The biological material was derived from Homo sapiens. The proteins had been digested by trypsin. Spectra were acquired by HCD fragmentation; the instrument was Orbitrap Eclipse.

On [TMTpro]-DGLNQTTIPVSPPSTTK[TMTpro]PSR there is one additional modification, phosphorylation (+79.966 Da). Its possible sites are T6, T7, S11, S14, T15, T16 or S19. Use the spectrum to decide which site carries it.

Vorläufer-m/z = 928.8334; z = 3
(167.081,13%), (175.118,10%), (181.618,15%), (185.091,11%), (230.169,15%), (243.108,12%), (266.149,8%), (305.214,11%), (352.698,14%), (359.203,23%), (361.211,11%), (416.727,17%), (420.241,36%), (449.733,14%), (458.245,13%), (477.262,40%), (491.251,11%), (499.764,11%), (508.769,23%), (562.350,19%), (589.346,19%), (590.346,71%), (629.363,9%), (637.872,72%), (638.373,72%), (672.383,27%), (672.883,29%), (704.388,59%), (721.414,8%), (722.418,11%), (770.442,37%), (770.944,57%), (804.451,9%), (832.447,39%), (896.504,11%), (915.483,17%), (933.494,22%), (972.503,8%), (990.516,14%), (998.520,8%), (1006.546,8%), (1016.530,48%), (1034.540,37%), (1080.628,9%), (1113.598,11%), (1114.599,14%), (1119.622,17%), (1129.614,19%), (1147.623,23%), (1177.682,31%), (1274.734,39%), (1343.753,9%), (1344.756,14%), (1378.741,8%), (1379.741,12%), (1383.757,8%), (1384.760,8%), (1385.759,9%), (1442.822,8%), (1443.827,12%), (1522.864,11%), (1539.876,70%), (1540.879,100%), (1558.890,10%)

Site assignment: S11 ([TMTpro]-DGLNQTTIPVS[Phospho]PPSTTK[TMTpro]PSR). The site that agrees with y(9)++ at 637.872, y(8)+ at 1177.682 and y(9)+ at 1274.734 is S11 and not S14. Putting the modification on S11 matches b(7)+ at 1034.540 and b(8)+ at 1147.623; putting it on T7 does not. Checked against y(9)++ at 637.872, y(8)+ at 1177.682 and y(9)+ at 1274.734: S11 fits, no fit for T15.

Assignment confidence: confident
Peak labels: [(167.081, "int(PS-H2O)"), (175.118, "y(1)+"), (185.091, "int(PS)"), (243.108, "int(NQ)"), (305.214, "cleaved tag"), (359.203, "y(3)+"), (420.241, "b(1)+"), (477.262, "b(2)+"), (562.350, "a(3)+"), (589.346, "y(8)++"), (590.346, "b(3)+"), (629.363, "y(9)-NH3++"), (637.872, "y(9)++"), (638.373, "y(9)++ 13C"), (672.383, "y(10)-H3PO4++"), (672.883, "y(10)-H3PO4++ 13C"), (704.388, "b(4)+"), (770.442, "y(12)-H3PO4++"), (770.944, "y(12)-H3PO4++ 13C"), (804.451, "a(5)+"), (832.447, "b(5)+"), (915.483, "b(6)-H2O+"), (933.494, "b(6)+"), (1006.546, "a(7)+"), (1016.530, "b(7)-H2O+"), (1034.540, "b(7)+"), (1080.628, "y(7)+"), (1129.614, "b(8)-H2O+"), (1147.623, "b(8)+"), (1177.682, "y(8)+"), (1274.734, "y(9)+"), (1343.753, "b(10)+"), (1344.756, "b(10)+ 13C"), (1442.822, "y(11)-H3PO4+"), (1443.827, "y(11)-H3PO4+ 13C"), (1539.876, "y(12)-H3PO4+"), (1540.879, "y(12)-H3PO4+ 13C")]